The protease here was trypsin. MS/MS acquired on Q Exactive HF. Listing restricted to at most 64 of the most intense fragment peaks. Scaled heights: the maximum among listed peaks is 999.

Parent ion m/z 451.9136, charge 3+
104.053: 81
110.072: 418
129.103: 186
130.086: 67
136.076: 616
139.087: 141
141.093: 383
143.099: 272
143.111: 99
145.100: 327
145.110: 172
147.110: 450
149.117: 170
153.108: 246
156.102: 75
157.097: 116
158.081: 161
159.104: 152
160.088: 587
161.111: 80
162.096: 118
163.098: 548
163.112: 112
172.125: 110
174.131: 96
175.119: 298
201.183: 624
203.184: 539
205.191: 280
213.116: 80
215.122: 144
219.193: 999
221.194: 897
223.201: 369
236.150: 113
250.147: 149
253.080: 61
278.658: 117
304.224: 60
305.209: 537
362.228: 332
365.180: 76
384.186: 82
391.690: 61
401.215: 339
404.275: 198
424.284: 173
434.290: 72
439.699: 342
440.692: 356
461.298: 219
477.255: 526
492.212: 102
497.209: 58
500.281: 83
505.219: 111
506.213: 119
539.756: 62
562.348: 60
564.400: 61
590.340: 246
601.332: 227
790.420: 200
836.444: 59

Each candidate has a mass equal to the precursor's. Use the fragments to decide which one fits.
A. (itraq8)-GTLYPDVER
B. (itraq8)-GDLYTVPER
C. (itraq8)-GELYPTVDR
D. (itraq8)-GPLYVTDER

Answer: B

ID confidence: 0.99
Interpreted peaks:
ion	m/z
imm. Y	136.076
b2	477.255
y3	401.215
b1	362.228
y1	175.119
b3	590.340
y5	601.332
y4	500.281
y3-NH3	384.186
a3	562.348
b5-H2O	836.444